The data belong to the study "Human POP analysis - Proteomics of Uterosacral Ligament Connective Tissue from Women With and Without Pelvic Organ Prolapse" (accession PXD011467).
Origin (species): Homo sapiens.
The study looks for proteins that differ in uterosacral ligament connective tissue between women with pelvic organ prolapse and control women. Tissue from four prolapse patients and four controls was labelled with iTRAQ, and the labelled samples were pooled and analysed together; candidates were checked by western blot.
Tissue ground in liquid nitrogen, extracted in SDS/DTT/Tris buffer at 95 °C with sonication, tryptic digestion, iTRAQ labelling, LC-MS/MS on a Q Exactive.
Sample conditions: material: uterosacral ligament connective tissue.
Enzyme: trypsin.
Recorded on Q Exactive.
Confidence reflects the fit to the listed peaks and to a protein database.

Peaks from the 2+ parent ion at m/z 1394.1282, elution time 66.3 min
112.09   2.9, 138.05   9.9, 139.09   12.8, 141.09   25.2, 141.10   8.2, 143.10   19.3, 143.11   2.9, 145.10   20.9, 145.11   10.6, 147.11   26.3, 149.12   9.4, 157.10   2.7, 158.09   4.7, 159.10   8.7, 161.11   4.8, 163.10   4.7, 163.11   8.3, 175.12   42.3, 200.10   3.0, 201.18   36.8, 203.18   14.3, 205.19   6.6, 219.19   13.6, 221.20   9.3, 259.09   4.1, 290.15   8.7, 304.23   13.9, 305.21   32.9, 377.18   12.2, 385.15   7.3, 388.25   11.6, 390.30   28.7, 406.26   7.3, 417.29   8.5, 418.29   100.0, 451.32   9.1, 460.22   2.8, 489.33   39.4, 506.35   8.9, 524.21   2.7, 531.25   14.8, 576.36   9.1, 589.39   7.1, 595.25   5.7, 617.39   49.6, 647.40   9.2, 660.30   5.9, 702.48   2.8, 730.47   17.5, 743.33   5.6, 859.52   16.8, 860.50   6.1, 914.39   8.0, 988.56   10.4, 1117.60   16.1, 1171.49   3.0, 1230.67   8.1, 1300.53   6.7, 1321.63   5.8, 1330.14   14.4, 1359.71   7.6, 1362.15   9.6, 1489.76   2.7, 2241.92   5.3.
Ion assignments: y1 +R 175.12, y2 +D 290.15, y3 +S 377.18, y4 +M[+15.9949] 524.21, y5 +A 595.25, b1 +[+304.2054]-I 418.29, b2 +A 489.33, b3 +Q 617.39, b4 +L 730.47, b5 +E 859.52, b6 +E 988.56, b7 +E 1117.60, b8 +L 1230.67, b9 +E 1359.71, y1-NH3 158.09, y4-CH4SO 460.22, y5-CH4SO 531.25, y6-CH4SO 660.30, a1 390.30, a3 589.39, a4 702.48, internal-AQ 200.10, internal-EE 259.09, Imm-R-NH3 112.09, intact tag 305.21
Rank 1: [+304.2054]-IAQLEEELEEEQGNM[+15.9949]EAM[+15.9949]SDR 99%
Modifications: an iTRAQ 8-plex tag on the N-terminus, oxidation on M15 and oxidation on M18
Chemical formula: C105[13C]7H183N30[15N]O47S2
Calculated monoisotopic mass: 2786.2529 Da
Explained intensity: 52%
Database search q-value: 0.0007
Organism: Homo sapiens
Measured neutral mass: 2786.242 Da